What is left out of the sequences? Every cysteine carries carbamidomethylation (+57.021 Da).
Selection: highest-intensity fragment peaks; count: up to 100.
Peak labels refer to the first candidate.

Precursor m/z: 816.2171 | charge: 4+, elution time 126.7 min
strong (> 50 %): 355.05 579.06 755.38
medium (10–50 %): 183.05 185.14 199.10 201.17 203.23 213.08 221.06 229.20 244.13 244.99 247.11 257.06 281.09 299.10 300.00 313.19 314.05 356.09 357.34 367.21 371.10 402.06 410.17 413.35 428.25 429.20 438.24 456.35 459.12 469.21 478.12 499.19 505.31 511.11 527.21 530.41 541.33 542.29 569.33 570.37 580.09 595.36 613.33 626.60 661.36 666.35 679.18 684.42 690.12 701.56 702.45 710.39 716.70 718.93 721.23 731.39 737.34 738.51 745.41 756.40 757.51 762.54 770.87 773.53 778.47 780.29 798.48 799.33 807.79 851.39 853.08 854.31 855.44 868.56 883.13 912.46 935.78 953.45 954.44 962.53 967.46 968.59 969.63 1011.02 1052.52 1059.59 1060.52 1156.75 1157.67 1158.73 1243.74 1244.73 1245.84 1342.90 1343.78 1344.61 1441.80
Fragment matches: 456.35 y4; 569.33 y5 +L; 962.53 y8 +FVF; 1059.59 y9 +P; 1156.75 y10 +P; 579.06 y10^2+; 1243.74 y11 +S; 1342.90 y12 +V; 1441.80 y13 +V; 213.08 b2 +IV; 868.56 b9; 967.46 b10 +V; 798.48 y7-17; 367.21 b4-18; 595.36 b6-17; 666.35 b7-17; 738.51 b15-18^2+; 185.14 a2; 1060.52 y9 isotope; 1157.67 y10 isotope; 1244.73 y11 isotope
Peptide call: IVATLNAGQVPSQDVVEVVVSPPFVFLPLVK 90%
Molecular formula: C154H249N35O42
Mass error: -1.0 ppm
Cleavages seen: 11 of 30
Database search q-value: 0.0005
Protein: Triosephosphate isomerase, cytosolic (LOC101260332, A0A3Q7FZI5)
Residues: 23-53
Taxon: Solanum lycopersicum
Observed mass: 3260.839 Da

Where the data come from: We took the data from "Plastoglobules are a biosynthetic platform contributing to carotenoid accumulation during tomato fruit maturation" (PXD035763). This one is from Solanum lycopersicum. The sample: strain: Micro-Tom; material: fruit plastoglobules. The protease here was trypsin. Note that the instrument was Orbitrap Exploris 480. Fragments were measured at unit resolution, so match them within 0.5 m/z.